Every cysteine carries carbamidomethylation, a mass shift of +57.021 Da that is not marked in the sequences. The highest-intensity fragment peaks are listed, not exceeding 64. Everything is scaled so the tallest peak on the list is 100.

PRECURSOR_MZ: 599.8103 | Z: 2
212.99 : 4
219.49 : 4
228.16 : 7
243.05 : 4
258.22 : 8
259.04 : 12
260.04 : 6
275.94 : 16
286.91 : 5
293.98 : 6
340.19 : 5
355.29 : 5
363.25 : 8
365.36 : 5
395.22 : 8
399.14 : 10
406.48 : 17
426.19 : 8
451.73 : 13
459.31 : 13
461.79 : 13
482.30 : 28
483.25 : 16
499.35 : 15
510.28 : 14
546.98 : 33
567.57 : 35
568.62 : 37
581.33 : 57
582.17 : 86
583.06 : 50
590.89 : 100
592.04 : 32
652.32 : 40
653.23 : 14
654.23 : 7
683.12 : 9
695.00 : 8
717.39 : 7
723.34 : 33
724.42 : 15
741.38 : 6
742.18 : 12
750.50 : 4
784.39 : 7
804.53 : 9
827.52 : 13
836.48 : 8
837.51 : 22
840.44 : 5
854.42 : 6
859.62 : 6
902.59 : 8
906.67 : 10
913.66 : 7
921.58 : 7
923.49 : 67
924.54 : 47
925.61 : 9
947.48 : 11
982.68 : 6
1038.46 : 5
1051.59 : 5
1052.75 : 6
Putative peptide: FQSIAGLSTM[Oxidation]K
ID confidence: 0.99
Theoretical neutral mass: 1197.6064 Da
Explained intensity: 40%
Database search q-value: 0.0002
Protein match: Structural maintenance of chromosomes protein 6 (SMC6, Q96SB8)
Species: Homo sapiens
Order not shown by the fragments: G6-L7, M10-K11
Annotation:
* 258.22 = b2-H2O
* 259.04 = b2-NH3
* 275.94 = b2
* 293.98 = y2
* 363.25 = b3
* 395.22 = y3
* 459.31 = b4-NH3
* 482.30 = y4
* 590.89 = precursor-H2O²⁺
* 652.32 = y6
* 653.23 = y6 iso1
* 717.39 = b7
* 723.34 = y7
* 724.42 = y7 iso1
* 804.53 = b8
* 836.48 = y8
* 923.49 = y9
* 924.54 = y9 iso1
* 1051.59 = y10

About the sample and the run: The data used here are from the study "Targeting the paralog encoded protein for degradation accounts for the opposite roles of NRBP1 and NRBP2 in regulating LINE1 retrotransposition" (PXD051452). The sample originates from Homo sapiens. The sample: strain: MCF-7; material: cells; extract: immunoprecipitate, in-gel trypsin digest. Proteolysis: trypsin. Fragments were measured at unit resolution, so match them within 0.5 m/z.